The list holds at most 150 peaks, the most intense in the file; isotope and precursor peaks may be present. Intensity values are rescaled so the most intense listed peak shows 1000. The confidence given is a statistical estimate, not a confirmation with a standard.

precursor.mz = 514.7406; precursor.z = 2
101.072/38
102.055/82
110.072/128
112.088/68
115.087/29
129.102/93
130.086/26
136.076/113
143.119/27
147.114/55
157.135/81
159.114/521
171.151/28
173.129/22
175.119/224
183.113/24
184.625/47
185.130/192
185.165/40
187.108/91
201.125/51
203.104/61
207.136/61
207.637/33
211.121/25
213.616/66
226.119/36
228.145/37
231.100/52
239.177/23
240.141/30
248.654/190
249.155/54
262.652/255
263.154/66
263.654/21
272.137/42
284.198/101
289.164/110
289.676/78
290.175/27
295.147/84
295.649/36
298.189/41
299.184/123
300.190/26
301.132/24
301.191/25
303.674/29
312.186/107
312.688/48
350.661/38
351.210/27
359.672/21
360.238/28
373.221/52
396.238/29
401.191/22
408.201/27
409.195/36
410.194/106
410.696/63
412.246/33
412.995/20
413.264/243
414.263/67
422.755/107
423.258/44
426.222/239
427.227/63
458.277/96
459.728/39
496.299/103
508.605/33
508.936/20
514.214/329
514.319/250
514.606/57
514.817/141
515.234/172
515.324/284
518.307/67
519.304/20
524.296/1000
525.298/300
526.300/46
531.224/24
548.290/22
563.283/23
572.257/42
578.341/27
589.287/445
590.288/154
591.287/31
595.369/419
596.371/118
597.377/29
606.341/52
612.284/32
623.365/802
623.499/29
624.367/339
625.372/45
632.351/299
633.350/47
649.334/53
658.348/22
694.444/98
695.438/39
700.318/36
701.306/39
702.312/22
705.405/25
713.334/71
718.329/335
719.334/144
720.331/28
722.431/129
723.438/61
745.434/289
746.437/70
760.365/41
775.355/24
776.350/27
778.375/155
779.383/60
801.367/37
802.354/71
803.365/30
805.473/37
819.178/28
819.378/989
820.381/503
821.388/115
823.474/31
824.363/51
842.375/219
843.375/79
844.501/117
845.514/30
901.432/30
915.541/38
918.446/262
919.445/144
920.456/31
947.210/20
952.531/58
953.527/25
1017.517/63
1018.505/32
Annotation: 159.114: a2 | 842.375: y7 | 778.375: y7-64 | 129.102: y1-18 | 187.108: b2 | 102.055: Imm-E | 843.375: y7 isotope | 713.334: y6 | 779.383: y7-64 isotope | 147.114: y1 | 649.334: y6-64 | 824.363: y7-18 | 612.284: y5 | 130.086: y1-17 | 548.290: y5-64
Assignment: SVETNM(ox)GFK [90%]
Elemental formula: C43H69N11O16S | Share of listed intensity explained: 10% | Bonds covered: 4 of 8 | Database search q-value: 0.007 | Observed mass: 1027.467 Da | Order taken from the database: S1-V2, N5-F8
Looks chimeric with: ARAPQVVTEYHNR (3+), giving 175.119: y1 | 228.145: b2 | 289.164: y2 | 299.184: b3 | 396.238: b4 | 426.222: y3 | 524.296: b5 | 589.287: y4 | 623.365: b6 | 718.329: y5 | 722.431: b7 | 819.378: y6 | 918.446: y7 | 952.531: b9 | 1017.517: y8

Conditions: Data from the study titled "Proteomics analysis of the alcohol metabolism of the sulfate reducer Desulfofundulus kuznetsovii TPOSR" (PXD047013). Sample source (organism): Desulfofundulus sp. TPOSR. Experimental condition: strain: TPOSR (DSM 110707); genome: GCF_011393055.1; material: cells; treatment: lactate (20 mM) as electron donor; time: mid-exponential phase. The protein sample was treated with trypsin for digestion. Instrument: Orbitrap Exploris 480 (fragmentation by HCD).